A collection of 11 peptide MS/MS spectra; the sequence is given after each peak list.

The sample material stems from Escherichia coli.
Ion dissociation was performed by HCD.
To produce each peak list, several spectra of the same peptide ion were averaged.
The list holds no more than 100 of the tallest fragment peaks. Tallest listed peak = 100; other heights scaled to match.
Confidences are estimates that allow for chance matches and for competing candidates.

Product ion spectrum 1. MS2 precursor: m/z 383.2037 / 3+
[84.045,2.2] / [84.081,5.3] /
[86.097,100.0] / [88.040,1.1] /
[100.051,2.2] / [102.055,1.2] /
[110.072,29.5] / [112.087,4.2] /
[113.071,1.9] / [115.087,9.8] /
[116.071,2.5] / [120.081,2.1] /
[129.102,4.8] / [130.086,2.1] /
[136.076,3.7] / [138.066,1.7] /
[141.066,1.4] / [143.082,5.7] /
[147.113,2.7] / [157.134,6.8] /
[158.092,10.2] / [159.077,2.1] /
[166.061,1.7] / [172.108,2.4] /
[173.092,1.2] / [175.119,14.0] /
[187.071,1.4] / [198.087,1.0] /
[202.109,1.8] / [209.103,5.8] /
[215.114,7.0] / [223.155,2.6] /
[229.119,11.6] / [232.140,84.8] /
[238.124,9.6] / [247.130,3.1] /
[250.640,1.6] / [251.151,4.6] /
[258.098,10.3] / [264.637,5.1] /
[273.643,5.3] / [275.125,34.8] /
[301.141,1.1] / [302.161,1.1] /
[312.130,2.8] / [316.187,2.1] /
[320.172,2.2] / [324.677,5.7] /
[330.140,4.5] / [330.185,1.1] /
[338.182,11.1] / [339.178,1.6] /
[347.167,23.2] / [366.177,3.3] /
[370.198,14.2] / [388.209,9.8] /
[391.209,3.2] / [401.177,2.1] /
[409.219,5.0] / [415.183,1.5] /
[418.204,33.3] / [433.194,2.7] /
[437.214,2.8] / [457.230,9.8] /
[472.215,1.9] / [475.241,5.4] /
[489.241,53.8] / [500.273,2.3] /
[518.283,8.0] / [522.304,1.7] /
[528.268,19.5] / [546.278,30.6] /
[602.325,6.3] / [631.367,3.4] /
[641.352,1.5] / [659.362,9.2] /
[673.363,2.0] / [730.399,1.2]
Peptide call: HHISALAADGR [99%]
Ions assigned:
- 175.119: y1
- 232.140: y2
- 347.167: y3
- 418.204: y4
- 489.241: y5
- 602.325: y6
- 673.363: y7
- 275.125: b2
- 138.066: b2++
- 388.209: b3
- 475.241: b4
- 238.124: b4++
- 546.278: b5
- 273.643: b5++
- 659.362: b6
- 330.185: b6++
- 730.399: b7
- 158.092: y1-NH3
- 215.114: y2-NH3
- 330.140: y3-NH3
- 401.177: y4-NH3
- 472.215: y5-NH3
- 370.198: b3-H2O
- 457.230: b4-H2O
- 229.119: b4-H2O++
- 528.268: b5-H2O
- 264.637: b5-H2O++
- 641.352: b6-H2O
- 247.130: a2
- 518.283: a5
- 631.367: a6
- 115.087: internal-AA-CO
- 141.066: internal-SA-H2O
- 143.082: internal-AA
- 159.077: internal-SA
- 187.071: internal-AD
- 223.155: internal-HI-CO
- 251.151: internal-HI
- 320.172: internal-HIS-H2O
- 338.182: internal-HIS
- 409.219: internal-HISA
- 86.097: immonium L/I
- 88.040: immonium D
- 110.072: immonium H
- 112.087: immonium R-NH3

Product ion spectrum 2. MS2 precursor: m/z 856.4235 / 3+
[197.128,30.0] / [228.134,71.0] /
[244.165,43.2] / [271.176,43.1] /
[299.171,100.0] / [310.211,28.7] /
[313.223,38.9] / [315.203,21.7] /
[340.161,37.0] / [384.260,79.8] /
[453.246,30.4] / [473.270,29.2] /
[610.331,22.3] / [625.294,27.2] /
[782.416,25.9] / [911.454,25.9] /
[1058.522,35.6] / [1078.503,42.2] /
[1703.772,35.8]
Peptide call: GIGIAPGANIGDEC(cam)ALFEATHGTAPK [90%]
Ions assigned:
- 244.165: y2
- 315.203: y3
- 473.270: y5
- 610.331: y6
- 782.416: y8
- 911.454: y9
- 1058.522: y10
- 1703.772: y16
- 1078.503: y21++
- 228.134: b3
- 299.171: internal-ANI
- 340.161: internal-PGAN
- 453.246: internal-PGANI

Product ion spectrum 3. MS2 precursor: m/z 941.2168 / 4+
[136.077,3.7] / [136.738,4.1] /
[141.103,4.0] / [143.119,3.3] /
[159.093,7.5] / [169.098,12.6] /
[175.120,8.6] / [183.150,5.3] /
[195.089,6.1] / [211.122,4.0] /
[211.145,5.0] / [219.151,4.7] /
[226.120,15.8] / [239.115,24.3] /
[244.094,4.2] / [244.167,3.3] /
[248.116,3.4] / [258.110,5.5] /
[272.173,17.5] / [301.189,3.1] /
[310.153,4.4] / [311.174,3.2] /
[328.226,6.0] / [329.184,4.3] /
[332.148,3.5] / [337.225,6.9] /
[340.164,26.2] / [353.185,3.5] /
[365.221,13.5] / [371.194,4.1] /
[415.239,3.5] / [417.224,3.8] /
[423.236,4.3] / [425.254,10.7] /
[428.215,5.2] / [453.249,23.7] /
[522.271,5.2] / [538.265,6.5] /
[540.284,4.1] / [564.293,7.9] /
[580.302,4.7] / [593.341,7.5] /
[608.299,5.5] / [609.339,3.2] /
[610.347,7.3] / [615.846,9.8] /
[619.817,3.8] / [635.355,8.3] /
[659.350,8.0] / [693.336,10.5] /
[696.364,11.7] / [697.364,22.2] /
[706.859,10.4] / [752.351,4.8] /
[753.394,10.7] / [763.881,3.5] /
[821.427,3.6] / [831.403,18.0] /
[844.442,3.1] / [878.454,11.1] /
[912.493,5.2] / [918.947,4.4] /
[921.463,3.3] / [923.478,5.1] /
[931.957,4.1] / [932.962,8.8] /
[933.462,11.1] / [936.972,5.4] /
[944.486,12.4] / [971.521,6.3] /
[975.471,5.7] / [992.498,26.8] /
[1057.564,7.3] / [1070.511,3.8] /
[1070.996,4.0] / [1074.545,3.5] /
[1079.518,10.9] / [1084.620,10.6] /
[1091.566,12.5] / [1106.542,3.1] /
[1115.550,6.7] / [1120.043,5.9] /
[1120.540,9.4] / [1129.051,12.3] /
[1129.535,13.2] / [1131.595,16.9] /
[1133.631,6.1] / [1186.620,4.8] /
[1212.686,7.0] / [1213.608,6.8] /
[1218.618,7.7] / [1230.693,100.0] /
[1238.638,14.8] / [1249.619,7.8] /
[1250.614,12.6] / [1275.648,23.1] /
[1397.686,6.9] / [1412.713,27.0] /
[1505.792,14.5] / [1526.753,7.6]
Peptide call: HTAIDGGTFQNEITDRNVMGVPAVFVNGKEFGQGR [90%]
Ions assigned:
- 175.120: y1
- 417.224: y4
- 564.293: y5
- 693.336: y6
- 821.427: y7
- 878.454: y8
- 992.498: y9
- 1091.566: y10
- 1238.638: y11
- 619.817: y11++
- 1505.792: y14
- 239.115: b2
- 310.153: b3
- 423.236: b4
- 538.265: b5
- 1079.518: b20++
- 1129.051: b21++
- 975.471: y9-NH3
- 1074.545: y10-NH3
- 696.364: y13-NH3++
- 1070.511: b20-H2O++
- 1070.996: b20-NH3++
- 1120.043: b21-H2O++
- 1120.540: b21-NH3++
- 1526.753: b29-NH3++
- 211.122: a2
- 936.972: p-NH3++++
- 415.239: internal-PAVF
- 1129.535: b21++ iso1

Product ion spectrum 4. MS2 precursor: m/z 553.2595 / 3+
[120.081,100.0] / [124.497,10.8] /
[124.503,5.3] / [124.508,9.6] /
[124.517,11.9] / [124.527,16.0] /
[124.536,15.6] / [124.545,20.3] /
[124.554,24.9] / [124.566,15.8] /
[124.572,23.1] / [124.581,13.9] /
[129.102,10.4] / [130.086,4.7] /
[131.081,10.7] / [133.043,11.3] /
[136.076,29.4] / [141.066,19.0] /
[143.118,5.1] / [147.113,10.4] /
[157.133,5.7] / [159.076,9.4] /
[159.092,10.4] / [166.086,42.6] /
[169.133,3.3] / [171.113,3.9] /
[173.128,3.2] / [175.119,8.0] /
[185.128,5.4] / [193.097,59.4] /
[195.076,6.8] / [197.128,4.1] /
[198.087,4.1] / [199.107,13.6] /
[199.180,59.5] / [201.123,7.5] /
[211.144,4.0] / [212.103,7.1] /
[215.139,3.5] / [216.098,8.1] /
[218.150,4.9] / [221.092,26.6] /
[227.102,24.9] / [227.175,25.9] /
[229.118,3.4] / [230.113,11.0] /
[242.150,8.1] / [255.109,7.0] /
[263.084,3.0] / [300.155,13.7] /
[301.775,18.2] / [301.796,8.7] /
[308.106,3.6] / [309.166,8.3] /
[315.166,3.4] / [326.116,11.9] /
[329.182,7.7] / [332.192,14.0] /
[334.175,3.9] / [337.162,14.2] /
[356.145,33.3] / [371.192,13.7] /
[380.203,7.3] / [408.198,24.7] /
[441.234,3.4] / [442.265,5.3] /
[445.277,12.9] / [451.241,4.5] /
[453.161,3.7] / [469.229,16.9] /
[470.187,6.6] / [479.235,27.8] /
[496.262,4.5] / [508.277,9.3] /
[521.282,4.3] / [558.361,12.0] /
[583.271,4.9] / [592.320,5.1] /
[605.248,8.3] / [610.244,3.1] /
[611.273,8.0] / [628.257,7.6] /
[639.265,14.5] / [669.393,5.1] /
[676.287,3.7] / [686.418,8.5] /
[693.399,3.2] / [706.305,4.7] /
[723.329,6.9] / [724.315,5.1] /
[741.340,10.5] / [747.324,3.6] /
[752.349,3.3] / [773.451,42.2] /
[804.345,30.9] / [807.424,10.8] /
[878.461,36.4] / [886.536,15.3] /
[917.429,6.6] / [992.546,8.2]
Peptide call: GTNPEELIGAAHAAC(cam)F [99%]
Ions assigned:
- 166.086: y1
- 326.116: y2
- 605.248: y5
- 676.287: y6
- 747.324: y7
- 804.345: y8
- 917.429: y9
- 159.076: b2
- 628.257: b6
- 741.340: b7
- 308.106: y2-H2O
- 141.066: b2-H2O
- 255.109: b3-H2O
- 610.244: b6-H2O
- 723.329: b7-H2O
- 724.315: b7-NH3
- 131.081: a2
- 242.150: internal-IGA
- 337.162: internal-GAAH
- 356.145: internal-PEE
- 469.229: internal-PEEL
- 470.187: internal-NPEE
- 120.081: immonium F
- 133.043: immonium C(cam)

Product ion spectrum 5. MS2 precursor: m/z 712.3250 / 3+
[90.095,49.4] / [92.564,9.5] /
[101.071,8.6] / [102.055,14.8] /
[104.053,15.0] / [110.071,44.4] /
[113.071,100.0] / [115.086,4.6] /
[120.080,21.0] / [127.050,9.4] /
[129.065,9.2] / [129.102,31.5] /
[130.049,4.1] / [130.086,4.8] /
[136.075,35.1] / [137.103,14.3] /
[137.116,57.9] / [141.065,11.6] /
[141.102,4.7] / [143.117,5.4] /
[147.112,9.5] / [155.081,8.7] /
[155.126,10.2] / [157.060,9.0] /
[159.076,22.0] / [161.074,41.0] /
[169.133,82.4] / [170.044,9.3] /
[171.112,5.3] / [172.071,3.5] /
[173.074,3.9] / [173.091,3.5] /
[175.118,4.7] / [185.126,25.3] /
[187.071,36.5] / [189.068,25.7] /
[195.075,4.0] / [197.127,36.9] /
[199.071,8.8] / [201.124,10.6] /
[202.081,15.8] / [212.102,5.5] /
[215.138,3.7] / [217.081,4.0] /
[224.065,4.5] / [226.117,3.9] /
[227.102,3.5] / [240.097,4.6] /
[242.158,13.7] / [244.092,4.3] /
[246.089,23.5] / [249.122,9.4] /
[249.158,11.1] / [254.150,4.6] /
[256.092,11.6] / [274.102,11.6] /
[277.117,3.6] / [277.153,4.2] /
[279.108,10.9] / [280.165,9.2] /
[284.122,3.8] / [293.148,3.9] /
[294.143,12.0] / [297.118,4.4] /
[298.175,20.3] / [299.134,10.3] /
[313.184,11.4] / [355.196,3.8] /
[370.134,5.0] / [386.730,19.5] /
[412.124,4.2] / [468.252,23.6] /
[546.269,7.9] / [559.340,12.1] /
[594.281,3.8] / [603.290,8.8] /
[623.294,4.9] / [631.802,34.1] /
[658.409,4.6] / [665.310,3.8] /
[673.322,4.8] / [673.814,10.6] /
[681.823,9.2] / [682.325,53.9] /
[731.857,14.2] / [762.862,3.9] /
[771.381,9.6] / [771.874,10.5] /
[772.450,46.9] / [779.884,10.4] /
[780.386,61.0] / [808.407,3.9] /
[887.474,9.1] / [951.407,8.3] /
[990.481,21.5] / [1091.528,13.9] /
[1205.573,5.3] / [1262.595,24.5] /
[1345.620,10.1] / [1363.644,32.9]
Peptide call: GMGESNPVTGNTC(cam)DNVKQRA [90%]
Ions assigned:
- 990.481: y8
- 1091.528: y9
- 546.269: y9++
- 1205.573: y10
- 603.290: y10++
- 1262.595: y11
- 631.802: y11++
- 1363.644: y12
- 682.325: y12++
- 731.857: y13++
- 780.386: y14++
- 189.068: b2
- 246.089: b3
- 594.281: y10-H2O++
- 623.294: y11-NH3++
- 1345.620: y12-H2O
- 673.322: y12-H2O++
- 673.814: y12-NH3++
- 771.381: y14-H2O++
- 771.874: y14-NH3++
- 161.074: a2
- 256.092: internal-GES-H2O
- 274.102: internal-GES
- 280.165: internal-PVT-H2O
- 298.175: internal-PVT
- 299.134: internal-SNP
- 355.196: internal-PVTG
- 101.071: immonium Q
- 102.055: immonium E
- 104.053: immonium M

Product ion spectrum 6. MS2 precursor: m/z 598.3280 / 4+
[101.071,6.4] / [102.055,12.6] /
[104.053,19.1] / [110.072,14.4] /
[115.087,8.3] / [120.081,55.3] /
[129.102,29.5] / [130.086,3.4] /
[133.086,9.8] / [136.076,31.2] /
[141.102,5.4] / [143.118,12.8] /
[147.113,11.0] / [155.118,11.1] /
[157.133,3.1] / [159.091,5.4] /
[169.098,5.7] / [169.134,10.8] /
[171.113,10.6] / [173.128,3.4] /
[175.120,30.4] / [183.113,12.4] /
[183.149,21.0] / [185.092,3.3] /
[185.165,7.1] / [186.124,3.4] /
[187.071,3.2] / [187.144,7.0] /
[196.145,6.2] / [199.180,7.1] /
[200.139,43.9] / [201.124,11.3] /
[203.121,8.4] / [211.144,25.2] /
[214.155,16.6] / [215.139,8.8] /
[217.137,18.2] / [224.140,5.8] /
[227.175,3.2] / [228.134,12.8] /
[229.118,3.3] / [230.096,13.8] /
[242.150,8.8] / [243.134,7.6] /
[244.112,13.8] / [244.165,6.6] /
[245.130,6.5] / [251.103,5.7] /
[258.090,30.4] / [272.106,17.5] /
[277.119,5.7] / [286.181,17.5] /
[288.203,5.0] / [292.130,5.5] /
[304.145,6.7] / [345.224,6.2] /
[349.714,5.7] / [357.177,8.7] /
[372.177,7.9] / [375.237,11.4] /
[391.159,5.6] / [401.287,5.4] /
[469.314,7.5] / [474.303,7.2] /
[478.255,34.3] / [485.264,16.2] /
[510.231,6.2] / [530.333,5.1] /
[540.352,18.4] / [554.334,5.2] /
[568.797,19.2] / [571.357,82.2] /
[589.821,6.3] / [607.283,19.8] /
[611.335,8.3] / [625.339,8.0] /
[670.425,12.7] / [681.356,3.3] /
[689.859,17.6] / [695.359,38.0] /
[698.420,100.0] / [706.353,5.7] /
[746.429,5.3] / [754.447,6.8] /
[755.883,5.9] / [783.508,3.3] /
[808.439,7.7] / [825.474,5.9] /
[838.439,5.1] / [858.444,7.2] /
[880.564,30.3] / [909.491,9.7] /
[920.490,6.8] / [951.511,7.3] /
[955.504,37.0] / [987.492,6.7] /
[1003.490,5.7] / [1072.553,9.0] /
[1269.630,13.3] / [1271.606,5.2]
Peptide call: HKGPLNVFEN(deam)IEMPLVPVLSR [85%] / HKGPLN(deam)VFENIEMPLVPVLSR [5%]
Ions assigned (best match):
- 175.120: y1
- 375.237: y3
- 474.303: y4
- 571.357: y5
- 286.181: y5++
- 670.425: y6
- 783.508: y7
- 880.564: y8
- 746.429: b7
- 755.883: b13++
- 554.334: y5-NH3
- 920.490: y16-H2O++
- 681.356: b12-H2O++
- 102.055: immonium E
- 104.053: immonium M
- 110.072: immonium H
- 120.081: immonium F

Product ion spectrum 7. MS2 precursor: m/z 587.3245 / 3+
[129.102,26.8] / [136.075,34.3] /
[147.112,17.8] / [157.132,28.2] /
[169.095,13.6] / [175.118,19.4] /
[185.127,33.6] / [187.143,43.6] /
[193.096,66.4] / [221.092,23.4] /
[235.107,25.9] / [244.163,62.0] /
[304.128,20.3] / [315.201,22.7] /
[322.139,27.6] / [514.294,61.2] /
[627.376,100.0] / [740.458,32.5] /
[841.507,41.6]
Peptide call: GYTLGNVDVTIIAQAPK [99%]
Ions assigned:
- 147.112: y1
- 244.163: y2
- 315.201: y3
- 514.294: y5
- 627.376: y6
- 740.458: y7
- 841.507: y8
- 221.092: b2
- 322.139: b3
- 129.102: y1-H2O
- 304.128: b3-H2O
- 193.096: a2
- 157.132: internal-IA-CO
- 169.095: internal-AP
- 185.127: internal-IA
- 136.075: immonium Y

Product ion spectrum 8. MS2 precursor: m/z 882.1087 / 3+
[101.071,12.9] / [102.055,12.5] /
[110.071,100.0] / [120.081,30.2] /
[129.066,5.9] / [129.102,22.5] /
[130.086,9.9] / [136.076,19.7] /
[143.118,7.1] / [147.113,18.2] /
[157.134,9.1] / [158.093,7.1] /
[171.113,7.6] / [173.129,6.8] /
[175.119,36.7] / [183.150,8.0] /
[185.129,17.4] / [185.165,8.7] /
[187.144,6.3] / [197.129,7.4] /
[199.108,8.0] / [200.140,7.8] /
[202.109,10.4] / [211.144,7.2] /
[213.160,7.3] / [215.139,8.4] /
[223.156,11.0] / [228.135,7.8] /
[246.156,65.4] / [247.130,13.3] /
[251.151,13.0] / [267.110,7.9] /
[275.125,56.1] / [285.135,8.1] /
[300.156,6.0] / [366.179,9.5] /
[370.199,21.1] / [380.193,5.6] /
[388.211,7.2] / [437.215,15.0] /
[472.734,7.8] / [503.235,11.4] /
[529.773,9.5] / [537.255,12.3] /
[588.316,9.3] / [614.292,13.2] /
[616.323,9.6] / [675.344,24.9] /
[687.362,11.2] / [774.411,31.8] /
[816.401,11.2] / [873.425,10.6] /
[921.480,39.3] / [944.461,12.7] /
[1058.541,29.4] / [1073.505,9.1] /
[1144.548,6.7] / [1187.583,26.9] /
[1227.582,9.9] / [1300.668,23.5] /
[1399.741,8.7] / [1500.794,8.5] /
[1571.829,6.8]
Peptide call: HHLDLAEGAEATVIEHFVSLNDAR [99%]
Ions assigned:
- 175.119: y1
- 246.156: y2
- 588.316: y5
- 675.344: y6
- 774.411: y7
- 921.480: y8
- 1058.541: y9
- 529.773: y9++
- 1187.583: y10
- 1300.668: y11
- 1399.741: y12
- 1500.794: y13
- 1571.829: y14
- 275.125: b2
- 388.211: b3
- 503.235: b4
- 616.323: b5
- 687.362: b6
- 816.401: b7
- 873.425: b8
- 437.215: b8++
- 944.461: b9
- 472.734: b9++
- 1073.505: b10
- 537.255: b10++
- 1144.548: b11
- 158.093: y1-NH3
- 370.199: b3-H2O
- 1227.582: b12-H2O
- 614.292: b12-H2O++
- 247.130: a2
- 101.071: internal-GA-CO
- 129.066: internal-GA
- 157.134: internal-LA-CO
- 185.129: internal-LA
- 185.165: internal-VI-CO
- 200.140: internal-LN-CO
- 213.160: internal-VI
- 223.156: internal-HL-CO
- 228.135: internal-LN
- 251.151: internal-HL
- 267.110: internal-EH
- 285.135: internal-HF
- 300.156: internal-DLA
- 366.179: internal-HLD
- 380.193: internal-IEH
- 102.055: immonium E
- 110.071: immonium H
- 120.081: immonium F

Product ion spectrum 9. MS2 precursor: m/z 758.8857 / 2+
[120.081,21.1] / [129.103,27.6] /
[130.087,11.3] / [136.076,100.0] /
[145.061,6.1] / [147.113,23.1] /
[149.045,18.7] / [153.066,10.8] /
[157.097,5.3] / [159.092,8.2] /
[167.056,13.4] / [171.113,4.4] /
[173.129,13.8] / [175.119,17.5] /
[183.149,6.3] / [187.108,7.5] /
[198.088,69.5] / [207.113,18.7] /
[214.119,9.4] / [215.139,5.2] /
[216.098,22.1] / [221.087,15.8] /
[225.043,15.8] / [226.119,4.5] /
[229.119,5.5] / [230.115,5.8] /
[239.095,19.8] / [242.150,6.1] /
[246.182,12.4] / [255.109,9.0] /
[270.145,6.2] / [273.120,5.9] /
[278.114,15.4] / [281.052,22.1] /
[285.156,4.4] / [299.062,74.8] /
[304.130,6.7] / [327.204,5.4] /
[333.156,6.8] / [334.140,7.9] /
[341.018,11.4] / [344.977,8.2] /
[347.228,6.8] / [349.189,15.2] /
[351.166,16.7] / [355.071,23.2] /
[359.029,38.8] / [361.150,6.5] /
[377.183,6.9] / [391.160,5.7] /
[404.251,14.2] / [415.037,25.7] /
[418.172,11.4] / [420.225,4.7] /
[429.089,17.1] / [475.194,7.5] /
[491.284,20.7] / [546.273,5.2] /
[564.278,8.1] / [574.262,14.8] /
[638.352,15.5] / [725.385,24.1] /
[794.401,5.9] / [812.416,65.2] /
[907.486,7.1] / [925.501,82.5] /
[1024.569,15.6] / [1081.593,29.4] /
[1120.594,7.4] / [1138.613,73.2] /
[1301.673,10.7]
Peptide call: GSAYGGVLSSFSGTVK [99%]
Ions assigned:
- 147.113: y1
- 246.182: y2
- 347.228: y3
- 404.251: y4
- 491.284: y5
- 638.352: y6
- 725.385: y7
- 812.416: y8
- 925.501: y9
- 1024.569: y10
- 1081.593: y11
- 1138.613: y12
- 1301.673: y13
- 145.061: b2
- 216.098: b3
- 129.103: y1-H2O
- 130.087: y1-NH3
- 794.401: y8-H2O
- 907.486: y9-H2O
- 1120.594: y12-H2O
- 198.088: b3-H2O
- 361.150: b4-H2O
- 418.172: b5-H2O
- 475.194: b6-H2O
- 574.262: b7-H2O
- 157.097: internal-GV
- 214.119: internal-GGV
- 278.114: internal-YGG
- 327.204: internal-GGVL
- 377.183: internal-YGGV
- 120.081: immonium F
- 136.076: immonium Y

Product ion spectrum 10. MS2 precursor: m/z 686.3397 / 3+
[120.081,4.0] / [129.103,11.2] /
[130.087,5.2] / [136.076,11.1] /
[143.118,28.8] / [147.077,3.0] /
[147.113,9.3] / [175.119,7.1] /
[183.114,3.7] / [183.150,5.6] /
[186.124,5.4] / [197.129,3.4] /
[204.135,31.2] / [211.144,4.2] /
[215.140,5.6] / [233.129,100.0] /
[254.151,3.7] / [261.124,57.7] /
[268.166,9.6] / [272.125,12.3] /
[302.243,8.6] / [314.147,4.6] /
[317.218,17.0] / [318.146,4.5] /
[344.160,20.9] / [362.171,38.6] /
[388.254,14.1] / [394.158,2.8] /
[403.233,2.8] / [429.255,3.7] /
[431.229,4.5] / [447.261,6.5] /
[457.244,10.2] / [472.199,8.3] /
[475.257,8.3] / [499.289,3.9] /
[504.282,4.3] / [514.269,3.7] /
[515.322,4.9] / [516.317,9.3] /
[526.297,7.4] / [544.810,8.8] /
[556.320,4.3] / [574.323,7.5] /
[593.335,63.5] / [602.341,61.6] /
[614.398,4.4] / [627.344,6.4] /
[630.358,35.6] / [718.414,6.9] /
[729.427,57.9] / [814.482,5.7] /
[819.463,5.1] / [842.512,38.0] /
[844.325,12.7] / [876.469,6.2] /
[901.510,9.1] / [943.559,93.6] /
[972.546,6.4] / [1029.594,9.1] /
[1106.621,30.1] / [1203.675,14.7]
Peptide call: HFDSANDGVAAASEAVNLLR [90%]
Ions assigned:
- 175.119: y1
- 614.398: y5
- 814.482: y7
- 901.510: y8
- 972.546: y9
- 394.158: b7++
- 844.325: b8
- 472.199: b9++
- 627.344: y13-NH3++
- 120.081: immonium F

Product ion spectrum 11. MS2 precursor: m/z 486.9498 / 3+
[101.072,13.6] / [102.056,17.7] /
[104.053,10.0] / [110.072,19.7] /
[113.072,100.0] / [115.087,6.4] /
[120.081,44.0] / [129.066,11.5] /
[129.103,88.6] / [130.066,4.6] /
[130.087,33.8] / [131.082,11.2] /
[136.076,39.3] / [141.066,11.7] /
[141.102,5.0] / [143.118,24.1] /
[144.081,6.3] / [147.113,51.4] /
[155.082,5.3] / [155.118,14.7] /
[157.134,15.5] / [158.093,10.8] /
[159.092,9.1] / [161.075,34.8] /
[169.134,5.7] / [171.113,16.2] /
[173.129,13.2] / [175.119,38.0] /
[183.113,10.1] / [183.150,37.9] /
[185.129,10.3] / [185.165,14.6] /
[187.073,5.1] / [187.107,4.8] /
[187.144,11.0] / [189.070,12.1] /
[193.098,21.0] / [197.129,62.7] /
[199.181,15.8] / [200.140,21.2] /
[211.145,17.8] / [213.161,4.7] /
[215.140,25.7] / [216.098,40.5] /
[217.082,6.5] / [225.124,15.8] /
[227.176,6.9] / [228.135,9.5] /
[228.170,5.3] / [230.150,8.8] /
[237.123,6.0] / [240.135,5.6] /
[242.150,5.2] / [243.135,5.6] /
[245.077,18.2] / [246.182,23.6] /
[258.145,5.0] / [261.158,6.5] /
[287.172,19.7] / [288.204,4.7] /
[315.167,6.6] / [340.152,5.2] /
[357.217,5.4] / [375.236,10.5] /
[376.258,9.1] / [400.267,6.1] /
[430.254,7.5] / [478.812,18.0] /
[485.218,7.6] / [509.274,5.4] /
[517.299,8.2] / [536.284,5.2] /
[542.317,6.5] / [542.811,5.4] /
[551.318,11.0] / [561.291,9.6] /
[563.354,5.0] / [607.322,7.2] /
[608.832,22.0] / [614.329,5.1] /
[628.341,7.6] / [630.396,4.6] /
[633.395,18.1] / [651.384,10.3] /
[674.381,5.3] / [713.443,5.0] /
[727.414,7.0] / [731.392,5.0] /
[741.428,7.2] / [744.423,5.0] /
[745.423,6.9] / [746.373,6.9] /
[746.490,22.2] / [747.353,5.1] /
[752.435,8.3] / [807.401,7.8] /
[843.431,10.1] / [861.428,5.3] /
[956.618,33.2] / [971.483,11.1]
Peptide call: GMSAGVPILGTVTKK [90%]
Ions assigned:
- 147.113: y1
- 376.258: y3
- 633.395: y6
- 956.618: y9
- 478.812: y9++
- 189.070: b2
- 129.103: y1-H2O
- 130.087: y1-NH3
- 485.218: b6-H2O
- 161.075: a2
- 104.053: immonium M